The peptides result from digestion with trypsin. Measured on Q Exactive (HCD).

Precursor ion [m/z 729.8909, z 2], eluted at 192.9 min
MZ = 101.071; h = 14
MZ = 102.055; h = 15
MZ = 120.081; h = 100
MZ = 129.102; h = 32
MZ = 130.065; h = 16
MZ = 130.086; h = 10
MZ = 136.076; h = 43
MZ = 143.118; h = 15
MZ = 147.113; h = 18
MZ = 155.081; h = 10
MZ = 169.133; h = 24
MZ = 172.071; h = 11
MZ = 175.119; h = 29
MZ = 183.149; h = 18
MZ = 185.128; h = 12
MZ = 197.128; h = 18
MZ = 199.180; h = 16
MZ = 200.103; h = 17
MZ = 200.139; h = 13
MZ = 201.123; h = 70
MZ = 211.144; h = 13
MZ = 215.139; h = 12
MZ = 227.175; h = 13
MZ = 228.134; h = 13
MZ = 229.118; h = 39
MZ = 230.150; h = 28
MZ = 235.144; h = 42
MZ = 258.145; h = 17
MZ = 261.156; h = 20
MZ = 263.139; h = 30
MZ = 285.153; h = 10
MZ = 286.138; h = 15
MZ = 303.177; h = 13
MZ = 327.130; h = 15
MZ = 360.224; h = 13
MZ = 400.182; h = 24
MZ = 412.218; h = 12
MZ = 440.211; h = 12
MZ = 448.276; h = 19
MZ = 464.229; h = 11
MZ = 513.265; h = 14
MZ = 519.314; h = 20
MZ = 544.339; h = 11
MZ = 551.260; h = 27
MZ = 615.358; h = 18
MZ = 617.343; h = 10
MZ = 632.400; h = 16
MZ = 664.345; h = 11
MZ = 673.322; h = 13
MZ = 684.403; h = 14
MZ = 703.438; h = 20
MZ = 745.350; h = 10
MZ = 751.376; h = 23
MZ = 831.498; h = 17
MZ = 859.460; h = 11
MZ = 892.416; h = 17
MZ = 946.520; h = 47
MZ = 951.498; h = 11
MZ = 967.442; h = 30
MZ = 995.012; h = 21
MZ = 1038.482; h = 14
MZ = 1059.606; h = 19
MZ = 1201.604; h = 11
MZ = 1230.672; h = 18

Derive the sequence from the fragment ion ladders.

The 2+ precursor at m/z 729.8909 corresponds to a neutral mass of 1457.767 Da.

From a start of water plus a proton (19.018), the y ions read from the C-terminal end:
y1 147.113: +128.095 = K
y 448.276: +301.163 = an unresolved gap
y 519.314: +71.038 = A
y 632.400: +113.086 = L/I
y 703.438: +71.038 = A
y 831.498: +128.060 = Q
y 946.520: +115.022 = D
y 1059.606: +113.086 = L/I
y 1230.672: +171.066 = a gap consistent with G + N
MH+ - last y ion: 228.10 = a gap consistent with D + L/I, or E + V, or M + P, or N + N

In the b series, reading runs from the N-terminus and begins at a proton (1.007):
b2 229.118: +228.111 = a gap consistent with D + L/I, or E + V, or M + P
b3 286.138: +57.020 = G
b4 400.182: +114.044 = N
b5 513.265: +113.083 = L/I

Result: {228.111}GNLDQALA{301.163}K, incomplete where a mass is shown. I and L are not distinguished.

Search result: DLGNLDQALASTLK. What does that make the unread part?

228.111 = DL (calculated 228.111)
301.163 = STL (calculated 301.164)
The peptide's calculated mass is 1457.773 Da.

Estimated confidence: 0.99
Peaks accounted for:
- a2, 201.123
- y9, 946.520
- b2, 229.118
- y1-H2O, 129.102
- b4, 400.182
- y7, 703.438
- y5, 519.314
- y10, 1059.606
- y4, 448.276
- y12, 1230.672
- y1, 147.113
- y8, 831.498
- a3, 258.145
- y6, 632.400
- b3, 286.138
- b5, 513.265
- imm. Q, 101.071
- y1-NH3, 130.086
- int LGN, 285.153